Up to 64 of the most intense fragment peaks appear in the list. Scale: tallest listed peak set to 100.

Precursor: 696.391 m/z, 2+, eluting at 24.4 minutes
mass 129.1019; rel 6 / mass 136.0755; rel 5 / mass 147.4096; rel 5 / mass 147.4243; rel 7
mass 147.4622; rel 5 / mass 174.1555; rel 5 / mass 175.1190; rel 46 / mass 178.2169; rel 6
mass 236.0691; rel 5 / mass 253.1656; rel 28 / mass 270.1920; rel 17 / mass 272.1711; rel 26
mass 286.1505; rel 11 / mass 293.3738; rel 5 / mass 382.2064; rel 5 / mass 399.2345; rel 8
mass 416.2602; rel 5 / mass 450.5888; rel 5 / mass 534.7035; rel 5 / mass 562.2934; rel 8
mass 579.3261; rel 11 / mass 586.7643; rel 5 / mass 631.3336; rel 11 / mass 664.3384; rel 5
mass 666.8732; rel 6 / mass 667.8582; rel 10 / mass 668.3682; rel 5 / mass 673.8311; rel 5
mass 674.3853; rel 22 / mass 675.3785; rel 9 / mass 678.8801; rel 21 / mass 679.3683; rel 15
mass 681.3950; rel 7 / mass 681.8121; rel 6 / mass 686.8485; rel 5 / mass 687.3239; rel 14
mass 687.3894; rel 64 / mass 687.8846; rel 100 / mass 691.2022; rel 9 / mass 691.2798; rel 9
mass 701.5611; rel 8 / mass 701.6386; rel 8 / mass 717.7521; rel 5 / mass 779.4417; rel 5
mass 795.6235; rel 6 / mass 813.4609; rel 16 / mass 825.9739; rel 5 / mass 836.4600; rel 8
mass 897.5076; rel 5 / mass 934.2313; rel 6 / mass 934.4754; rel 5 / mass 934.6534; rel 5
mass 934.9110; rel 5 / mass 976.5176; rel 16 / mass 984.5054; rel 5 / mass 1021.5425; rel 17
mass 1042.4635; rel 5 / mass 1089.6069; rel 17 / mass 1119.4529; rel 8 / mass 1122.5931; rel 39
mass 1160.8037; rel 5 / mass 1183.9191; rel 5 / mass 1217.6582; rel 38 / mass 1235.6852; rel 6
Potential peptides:
1) IRTGQGSIYLQR	confident
Mods: none | Chemical formula: C60H102N20O18 | Calculated mass: 1390.7681 Da | Explained intensity: 60%
Peak labels: 687.8846 = prec-17(2+), 687.3894 = prec-18(2+), 175.1190 = y1, 1122.5931 = y10, 1217.6582 = b11, 253.1656 = b2-17, 1021.5425 = y9, 1089.6069 = b10, 270.1920 = b2, 976.5176 = b9, 813.4609 = b8, 286.1505 = y2-17, 579.3261 = y4, 631.3336 = y11-17(2+), 675.3785 = y5-17, 399.2345 = y3-17, 836.4600 = y7, 562.2934 = y4-17, 416.2602 = y3, 779.4417 = y6, 136.0755 = Imm-Y

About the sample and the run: Sample conditions: run type: standard. Fragmentation by HCD. These are synthetic peptides, not a digest.